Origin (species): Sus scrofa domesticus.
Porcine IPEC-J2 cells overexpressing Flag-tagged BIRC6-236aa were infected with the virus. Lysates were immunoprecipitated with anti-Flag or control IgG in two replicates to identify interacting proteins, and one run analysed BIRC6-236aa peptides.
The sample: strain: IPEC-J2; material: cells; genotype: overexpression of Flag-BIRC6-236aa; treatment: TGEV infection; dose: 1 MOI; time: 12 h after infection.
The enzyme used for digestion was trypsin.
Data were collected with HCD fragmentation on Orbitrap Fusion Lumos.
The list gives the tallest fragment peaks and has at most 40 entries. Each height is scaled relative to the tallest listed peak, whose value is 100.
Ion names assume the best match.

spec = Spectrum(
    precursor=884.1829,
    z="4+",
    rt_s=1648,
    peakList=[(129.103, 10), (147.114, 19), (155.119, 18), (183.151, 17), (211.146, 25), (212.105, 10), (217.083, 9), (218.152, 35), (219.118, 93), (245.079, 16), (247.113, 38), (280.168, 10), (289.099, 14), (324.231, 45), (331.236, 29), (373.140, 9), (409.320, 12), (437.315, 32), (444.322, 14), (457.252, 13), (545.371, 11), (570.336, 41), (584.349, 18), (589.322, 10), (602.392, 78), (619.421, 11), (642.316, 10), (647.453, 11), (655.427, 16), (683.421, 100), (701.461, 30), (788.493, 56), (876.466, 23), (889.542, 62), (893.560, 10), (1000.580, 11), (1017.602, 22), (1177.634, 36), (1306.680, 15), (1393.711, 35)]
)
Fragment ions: y(1)-H2O at 129.103, y(1) at 147.114, internal-PL-CO at 183.151, internal-PL at 211.146, internal-SE at 217.083, y(2) at 218.152, a(2) at 219.118, internal-ED at 245.079, b(2) at 247.113, b(3)-CH4SO at 280.168, internal-C(+57.02)Q at 289.099, internal-PLL at 324.231, y(3) at 331.236, internal-DEQ at 373.140, internal-PLLL at 437.315, y(4) at 444.322, b(4) at 457.252, y(5) at 545.371, b(5) at 570.336, y(11)++ at 589.322, y(6) at 602.392, b(6)-CH4SO at 619.421, internal-PLSTEN at 642.316, internal-PLLLPL at 647.453, a(6) at 655.427, b(6) at 683.421, y(7) at 701.461, y(8) at 788.493, y(9) at 889.542, b(8) at 893.560, y(10)-NH3 at 1000.580, y(10) at 1017.602, y(11) at 1177.634, y(12) at 1306.680, y(13) at 1393.711
Likeliest peptide: M(+15.99)VPLLLPLSTENGEEEDEQSEC(+57.02)QTSVGTLLAK 0.99
PTMs: oxidation on M1 and carbamidomethylation on C22 | Theoretical neutral mass: 3532.6801 Da | Precursor mass error: +6.3 ppm | Matched intensity: 92% | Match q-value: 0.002 | Precursor neutral mass: 3532.702 Da | Cleavage: one end was not made by the enzyme